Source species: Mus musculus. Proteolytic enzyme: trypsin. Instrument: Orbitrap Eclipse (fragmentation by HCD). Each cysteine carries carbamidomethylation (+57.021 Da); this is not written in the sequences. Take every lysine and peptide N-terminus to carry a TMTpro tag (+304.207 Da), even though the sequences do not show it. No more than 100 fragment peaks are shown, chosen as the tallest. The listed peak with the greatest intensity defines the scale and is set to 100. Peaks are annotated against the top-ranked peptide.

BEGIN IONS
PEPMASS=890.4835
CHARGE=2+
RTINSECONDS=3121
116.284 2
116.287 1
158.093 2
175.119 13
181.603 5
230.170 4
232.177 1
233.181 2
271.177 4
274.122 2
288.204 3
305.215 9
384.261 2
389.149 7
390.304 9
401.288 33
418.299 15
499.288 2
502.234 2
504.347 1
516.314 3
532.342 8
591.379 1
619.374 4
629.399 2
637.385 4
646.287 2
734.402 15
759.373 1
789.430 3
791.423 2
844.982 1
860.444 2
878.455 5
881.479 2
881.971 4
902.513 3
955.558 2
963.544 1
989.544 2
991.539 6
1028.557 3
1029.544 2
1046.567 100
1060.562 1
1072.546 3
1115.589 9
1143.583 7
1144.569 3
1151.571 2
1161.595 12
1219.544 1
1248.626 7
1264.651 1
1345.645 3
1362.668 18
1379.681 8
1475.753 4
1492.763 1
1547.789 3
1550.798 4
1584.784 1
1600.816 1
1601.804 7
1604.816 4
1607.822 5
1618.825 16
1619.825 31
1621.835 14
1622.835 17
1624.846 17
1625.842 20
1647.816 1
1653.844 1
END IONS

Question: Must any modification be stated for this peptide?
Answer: No modifications to list.

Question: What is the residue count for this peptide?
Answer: The peptide has 13 residues.

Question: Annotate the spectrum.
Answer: 175.119: y1, 288.204: y2, 516.314: y4, 1161.595: y10, 1248.626: y11, 1362.668: y12, 418.299: b1, 532.342: b2, 619.374: b3, 1264.651: b9, 1492.763: b11, 158.093: y1-17, 271.177: y2-17, 499.288: y4-17, 1143.583: y10-18, 1144.569: y10-17, 1345.645: y12-17, 390.304: a1, 504.347: a2, 591.379: a3, 881.479: parent-18^2, 881.971: parent-17^2, 502.234: int SIWD, 305.215: whole tag

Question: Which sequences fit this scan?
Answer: {"LNSSIWDGSEVLR": "confident"}

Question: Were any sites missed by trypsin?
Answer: None present.